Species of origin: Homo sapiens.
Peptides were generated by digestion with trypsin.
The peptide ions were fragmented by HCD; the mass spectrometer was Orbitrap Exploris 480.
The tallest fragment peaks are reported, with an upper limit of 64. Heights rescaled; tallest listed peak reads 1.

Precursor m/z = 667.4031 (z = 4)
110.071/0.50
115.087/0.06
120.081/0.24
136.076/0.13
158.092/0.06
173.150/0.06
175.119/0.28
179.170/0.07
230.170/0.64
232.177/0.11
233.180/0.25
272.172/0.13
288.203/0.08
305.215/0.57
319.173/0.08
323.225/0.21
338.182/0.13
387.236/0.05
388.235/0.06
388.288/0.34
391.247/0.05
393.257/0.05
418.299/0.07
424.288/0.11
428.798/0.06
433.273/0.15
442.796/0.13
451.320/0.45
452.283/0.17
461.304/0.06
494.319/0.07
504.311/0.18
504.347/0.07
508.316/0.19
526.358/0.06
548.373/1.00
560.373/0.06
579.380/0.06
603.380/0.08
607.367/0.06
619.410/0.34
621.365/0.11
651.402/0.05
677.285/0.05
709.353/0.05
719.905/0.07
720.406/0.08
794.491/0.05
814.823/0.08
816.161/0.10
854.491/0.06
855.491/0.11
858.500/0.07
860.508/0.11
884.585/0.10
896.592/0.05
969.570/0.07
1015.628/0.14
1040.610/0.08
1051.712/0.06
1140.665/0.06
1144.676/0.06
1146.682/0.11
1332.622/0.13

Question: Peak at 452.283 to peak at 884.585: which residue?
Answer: Between the peaks lies a gap of 432.302, matching lysine (K) with a TMTpro tag, for which the residue mass is 432.302.

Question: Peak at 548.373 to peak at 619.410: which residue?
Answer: A difference of 71.037 is observed; it matches alanine (A), residue mass 71.037.

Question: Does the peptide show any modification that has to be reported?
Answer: Yes, as follows: a TMTpro tag on the N-terminus, a TMTpro tag on K2, oxidation on M6, a TMTpro tag on K9 and a TMTpro tag on K12.

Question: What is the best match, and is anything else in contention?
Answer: (+304.21)-FK(+304.21)MPEM(+15.99)NIK(+304.21)APK(+304.21) (prob. 99%)

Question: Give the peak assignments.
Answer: 548.373 = y2, 305.215 = tag ion, 451.320 = y1, 619.410 = y3, 120.081 = F immonium, 508.316 = b3^2, 452.283 = b1, 1015.628 = b3, 442.796 = b2^2, 621.365 = b5^2, 424.288 = a1, 884.585 = b2, 526.358 = y4^2, 1051.712 = y4, 651.402 = prec-64^4

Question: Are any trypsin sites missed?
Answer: Yes: after K2 and K9 (2 in all).

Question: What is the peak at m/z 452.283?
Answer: The identity of the m/z 452.283 peak is b1: the first residue (F), charge 1+.

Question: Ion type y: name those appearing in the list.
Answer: y1, y2, y3 and y4.